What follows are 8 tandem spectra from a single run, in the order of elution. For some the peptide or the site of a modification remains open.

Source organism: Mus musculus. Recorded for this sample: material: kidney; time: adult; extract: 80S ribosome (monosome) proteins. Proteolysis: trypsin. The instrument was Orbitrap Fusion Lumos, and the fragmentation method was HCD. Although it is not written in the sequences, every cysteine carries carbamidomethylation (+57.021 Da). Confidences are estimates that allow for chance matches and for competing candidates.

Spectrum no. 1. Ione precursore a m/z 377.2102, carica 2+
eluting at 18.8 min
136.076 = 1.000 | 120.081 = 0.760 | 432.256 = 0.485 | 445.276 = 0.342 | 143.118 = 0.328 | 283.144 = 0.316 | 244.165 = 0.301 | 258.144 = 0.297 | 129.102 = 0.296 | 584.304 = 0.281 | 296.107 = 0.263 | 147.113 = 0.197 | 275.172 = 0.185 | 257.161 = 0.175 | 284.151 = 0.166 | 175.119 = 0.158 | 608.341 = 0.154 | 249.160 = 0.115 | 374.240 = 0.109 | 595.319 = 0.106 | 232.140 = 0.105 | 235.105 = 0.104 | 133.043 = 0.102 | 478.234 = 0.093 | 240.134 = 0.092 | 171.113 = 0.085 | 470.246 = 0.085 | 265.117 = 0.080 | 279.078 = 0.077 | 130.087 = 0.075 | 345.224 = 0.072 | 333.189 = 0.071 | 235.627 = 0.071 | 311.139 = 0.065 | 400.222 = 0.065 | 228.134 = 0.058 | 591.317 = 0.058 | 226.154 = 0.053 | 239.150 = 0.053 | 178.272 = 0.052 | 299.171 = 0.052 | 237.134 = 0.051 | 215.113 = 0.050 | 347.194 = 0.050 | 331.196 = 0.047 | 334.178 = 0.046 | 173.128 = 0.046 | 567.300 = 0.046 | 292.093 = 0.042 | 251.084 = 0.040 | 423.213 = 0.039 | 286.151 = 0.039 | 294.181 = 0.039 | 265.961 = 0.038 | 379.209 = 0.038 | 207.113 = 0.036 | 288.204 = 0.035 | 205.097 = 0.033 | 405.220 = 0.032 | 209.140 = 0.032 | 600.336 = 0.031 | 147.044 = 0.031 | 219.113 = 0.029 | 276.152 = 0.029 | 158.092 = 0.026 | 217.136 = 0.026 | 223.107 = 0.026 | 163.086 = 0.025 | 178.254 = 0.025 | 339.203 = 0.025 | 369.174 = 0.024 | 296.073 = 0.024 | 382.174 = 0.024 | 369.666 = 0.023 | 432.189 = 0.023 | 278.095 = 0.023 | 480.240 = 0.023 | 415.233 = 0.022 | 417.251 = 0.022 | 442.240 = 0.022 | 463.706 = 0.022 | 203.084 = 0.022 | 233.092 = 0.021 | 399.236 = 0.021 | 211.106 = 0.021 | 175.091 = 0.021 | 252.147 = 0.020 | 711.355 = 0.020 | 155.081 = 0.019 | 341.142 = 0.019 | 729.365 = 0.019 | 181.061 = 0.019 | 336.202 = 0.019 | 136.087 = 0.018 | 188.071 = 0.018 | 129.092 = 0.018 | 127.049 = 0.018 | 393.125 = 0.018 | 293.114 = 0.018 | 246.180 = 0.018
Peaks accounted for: none made
What it could be: none found

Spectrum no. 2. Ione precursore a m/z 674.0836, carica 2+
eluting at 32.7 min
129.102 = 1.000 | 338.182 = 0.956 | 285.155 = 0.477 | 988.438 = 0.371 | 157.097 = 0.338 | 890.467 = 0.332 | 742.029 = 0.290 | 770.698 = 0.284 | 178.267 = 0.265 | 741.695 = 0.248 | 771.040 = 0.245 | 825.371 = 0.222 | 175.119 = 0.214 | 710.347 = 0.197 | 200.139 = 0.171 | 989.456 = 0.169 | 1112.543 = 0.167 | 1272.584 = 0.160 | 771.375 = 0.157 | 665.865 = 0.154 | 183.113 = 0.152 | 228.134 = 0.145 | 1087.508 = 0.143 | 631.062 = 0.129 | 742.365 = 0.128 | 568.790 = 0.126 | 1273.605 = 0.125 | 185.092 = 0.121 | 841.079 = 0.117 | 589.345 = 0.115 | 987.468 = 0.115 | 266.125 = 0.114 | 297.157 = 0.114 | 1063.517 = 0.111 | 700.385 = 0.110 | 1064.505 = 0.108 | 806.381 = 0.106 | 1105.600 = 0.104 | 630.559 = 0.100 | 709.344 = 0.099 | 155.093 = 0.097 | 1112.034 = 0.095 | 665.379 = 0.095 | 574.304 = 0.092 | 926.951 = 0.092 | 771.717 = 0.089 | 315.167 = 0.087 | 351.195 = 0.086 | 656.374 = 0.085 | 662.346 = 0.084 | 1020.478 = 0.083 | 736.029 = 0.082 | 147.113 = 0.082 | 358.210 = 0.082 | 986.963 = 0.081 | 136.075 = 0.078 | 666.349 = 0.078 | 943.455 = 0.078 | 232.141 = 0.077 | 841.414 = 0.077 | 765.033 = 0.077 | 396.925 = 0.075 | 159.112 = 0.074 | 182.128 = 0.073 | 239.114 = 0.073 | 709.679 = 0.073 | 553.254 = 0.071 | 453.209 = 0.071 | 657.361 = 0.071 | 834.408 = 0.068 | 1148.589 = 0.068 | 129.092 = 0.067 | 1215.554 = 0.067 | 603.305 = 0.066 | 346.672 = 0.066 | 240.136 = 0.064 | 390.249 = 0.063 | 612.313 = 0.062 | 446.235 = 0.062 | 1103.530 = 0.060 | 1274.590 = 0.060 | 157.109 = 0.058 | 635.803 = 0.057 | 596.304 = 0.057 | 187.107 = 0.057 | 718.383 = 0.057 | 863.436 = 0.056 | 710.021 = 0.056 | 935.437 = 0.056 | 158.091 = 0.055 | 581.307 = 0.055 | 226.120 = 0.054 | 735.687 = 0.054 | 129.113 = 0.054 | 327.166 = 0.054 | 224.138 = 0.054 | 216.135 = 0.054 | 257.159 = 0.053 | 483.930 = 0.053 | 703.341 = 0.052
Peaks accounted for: none made
What it could be: unknown

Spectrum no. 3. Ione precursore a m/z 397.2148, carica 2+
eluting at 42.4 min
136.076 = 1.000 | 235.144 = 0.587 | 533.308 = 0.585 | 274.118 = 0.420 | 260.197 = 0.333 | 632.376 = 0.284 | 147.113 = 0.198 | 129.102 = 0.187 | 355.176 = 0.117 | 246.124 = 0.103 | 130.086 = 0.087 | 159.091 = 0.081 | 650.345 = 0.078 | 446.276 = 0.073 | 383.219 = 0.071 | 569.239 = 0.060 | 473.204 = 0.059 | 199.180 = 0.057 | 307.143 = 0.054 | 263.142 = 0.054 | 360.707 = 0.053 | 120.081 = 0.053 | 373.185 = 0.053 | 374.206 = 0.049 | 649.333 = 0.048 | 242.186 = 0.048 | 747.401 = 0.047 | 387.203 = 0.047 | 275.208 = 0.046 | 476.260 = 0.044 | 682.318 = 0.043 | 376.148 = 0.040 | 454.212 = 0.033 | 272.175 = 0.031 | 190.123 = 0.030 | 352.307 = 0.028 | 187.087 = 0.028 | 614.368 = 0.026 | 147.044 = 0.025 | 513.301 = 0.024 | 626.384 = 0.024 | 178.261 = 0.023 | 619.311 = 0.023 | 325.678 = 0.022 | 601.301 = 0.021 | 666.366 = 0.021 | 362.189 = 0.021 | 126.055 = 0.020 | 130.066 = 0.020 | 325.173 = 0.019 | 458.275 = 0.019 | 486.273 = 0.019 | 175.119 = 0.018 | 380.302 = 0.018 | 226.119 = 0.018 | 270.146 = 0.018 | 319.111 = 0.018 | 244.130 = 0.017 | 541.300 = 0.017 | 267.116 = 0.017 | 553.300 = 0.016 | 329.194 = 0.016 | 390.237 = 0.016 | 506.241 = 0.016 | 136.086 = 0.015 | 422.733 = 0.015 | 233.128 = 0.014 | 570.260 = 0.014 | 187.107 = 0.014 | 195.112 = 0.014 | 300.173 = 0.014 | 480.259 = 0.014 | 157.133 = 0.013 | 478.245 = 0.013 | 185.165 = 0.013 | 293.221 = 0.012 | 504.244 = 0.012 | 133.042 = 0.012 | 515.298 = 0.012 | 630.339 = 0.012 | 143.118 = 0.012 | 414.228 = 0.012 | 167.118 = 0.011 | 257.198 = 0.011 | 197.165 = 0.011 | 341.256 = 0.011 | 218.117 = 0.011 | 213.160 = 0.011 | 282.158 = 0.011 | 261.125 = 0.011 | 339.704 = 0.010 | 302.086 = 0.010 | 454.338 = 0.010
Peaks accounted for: none made
What it could be: unidentified

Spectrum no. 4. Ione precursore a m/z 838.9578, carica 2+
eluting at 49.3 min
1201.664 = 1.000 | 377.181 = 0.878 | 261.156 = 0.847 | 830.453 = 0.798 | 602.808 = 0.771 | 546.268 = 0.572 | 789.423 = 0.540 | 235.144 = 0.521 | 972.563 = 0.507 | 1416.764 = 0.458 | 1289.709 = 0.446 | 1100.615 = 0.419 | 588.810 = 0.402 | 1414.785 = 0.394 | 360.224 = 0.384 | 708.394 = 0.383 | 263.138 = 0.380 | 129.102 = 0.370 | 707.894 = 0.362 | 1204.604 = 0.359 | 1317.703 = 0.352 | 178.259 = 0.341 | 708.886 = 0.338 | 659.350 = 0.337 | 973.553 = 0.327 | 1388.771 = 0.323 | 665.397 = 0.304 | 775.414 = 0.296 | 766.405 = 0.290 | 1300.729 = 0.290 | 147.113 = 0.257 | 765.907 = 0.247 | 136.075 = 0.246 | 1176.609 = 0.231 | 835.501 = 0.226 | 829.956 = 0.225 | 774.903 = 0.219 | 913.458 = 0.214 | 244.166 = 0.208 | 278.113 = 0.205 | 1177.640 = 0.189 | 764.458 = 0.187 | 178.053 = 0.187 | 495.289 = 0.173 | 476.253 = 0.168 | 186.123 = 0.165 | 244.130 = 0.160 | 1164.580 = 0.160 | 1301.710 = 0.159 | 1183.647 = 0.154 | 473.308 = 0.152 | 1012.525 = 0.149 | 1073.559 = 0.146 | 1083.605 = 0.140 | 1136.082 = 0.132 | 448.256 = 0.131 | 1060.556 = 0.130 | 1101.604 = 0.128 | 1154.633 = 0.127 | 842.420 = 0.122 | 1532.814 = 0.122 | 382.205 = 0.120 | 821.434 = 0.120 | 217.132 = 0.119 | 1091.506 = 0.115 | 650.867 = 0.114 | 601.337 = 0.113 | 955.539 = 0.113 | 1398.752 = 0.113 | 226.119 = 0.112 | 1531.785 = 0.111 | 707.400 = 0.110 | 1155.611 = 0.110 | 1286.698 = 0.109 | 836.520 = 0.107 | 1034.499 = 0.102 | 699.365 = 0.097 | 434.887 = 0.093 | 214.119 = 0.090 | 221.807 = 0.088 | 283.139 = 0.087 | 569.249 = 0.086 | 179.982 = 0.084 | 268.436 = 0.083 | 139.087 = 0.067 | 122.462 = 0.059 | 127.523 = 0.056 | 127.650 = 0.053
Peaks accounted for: none made
What it could be: none found

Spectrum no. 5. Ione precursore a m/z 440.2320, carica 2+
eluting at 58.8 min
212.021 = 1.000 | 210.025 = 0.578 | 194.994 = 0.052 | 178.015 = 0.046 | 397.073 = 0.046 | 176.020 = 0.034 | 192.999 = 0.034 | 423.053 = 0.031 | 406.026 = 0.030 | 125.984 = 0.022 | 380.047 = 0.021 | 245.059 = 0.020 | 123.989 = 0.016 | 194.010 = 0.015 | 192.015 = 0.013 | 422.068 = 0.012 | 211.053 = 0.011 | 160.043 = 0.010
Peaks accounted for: none made
What it could be:
#1 FAANTDLK, 40%

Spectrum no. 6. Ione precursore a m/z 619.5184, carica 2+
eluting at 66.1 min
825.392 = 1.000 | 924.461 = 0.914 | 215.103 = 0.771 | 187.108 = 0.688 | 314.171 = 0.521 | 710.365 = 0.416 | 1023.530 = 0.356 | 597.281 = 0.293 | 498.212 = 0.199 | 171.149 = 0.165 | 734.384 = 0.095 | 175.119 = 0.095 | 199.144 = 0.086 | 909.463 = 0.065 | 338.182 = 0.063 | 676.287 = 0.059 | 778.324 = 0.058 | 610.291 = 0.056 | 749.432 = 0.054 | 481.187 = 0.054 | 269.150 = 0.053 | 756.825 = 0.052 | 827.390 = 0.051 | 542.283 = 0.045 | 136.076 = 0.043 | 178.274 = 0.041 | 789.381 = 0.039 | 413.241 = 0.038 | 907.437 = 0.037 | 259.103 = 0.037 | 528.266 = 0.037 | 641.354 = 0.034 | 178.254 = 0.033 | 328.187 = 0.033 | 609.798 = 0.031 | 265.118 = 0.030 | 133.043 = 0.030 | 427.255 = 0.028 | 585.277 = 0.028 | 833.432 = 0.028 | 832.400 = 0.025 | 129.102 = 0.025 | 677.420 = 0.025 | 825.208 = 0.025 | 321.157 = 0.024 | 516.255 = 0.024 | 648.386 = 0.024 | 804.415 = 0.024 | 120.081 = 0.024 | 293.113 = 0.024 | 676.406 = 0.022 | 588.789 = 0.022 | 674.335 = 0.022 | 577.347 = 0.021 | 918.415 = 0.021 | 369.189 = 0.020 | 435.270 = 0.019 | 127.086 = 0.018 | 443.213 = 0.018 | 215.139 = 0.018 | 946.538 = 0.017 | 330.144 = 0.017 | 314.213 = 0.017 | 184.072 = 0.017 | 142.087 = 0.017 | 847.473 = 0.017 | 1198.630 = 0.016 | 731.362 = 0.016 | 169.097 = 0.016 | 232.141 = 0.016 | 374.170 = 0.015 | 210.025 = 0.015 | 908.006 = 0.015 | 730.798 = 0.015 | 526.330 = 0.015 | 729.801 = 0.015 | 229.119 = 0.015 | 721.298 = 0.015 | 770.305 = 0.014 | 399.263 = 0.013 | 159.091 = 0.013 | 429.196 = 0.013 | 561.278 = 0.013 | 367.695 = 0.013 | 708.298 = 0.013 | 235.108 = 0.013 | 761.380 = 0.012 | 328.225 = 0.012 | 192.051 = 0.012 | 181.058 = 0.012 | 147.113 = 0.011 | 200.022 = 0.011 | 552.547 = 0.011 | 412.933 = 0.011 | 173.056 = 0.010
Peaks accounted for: none made
What it could be: no peptide assigned
Several fragments fit a peptide of similar m/z: DVVVDLVCYR [z=2] - y1 175.119, b2 215.103, b3 314.171, y2 338.182, b4 413.241, y3 498.212, b5 528.266, y4 597.281, b6 641.354, y5 710.365, y6 825.392, y7 924.461, y8 1023.530

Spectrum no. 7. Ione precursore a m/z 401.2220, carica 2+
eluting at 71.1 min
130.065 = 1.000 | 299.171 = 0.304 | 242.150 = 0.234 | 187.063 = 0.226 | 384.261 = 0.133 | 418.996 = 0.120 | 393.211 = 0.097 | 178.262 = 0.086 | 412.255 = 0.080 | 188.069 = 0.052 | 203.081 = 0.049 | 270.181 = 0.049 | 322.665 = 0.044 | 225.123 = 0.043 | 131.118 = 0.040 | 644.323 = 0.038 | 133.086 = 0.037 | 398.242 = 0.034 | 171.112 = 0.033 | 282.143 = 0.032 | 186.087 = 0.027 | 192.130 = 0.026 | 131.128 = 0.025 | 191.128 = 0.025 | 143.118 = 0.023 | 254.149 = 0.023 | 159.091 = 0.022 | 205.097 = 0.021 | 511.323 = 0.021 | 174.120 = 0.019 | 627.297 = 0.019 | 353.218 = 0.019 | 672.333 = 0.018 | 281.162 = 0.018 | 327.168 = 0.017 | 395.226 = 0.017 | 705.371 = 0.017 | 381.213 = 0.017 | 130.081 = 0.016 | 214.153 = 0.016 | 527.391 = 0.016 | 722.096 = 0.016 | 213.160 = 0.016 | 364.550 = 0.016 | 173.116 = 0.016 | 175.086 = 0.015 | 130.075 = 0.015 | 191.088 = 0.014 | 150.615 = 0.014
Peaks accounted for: none made
What it could be: not identified

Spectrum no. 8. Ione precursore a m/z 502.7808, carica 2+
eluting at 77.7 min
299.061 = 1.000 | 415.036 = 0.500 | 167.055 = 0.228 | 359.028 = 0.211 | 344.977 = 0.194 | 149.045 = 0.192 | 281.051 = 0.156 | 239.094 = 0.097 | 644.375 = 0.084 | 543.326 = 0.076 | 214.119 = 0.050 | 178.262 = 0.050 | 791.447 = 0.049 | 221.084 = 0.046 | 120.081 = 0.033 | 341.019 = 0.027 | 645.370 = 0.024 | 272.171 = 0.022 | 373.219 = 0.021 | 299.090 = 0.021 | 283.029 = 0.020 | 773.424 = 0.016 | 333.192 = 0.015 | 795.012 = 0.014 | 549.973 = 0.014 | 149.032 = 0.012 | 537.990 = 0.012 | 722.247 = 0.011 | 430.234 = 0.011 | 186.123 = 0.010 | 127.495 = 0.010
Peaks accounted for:
m/z 543.326: y5
m/z 120.081: imm(F)
m/z 272.171: y5 2+
m/z 333.192: y3
m/z 430.234: y4
m/z 186.123: b2
What it could be:
#1 KGEFLPGTR, 55%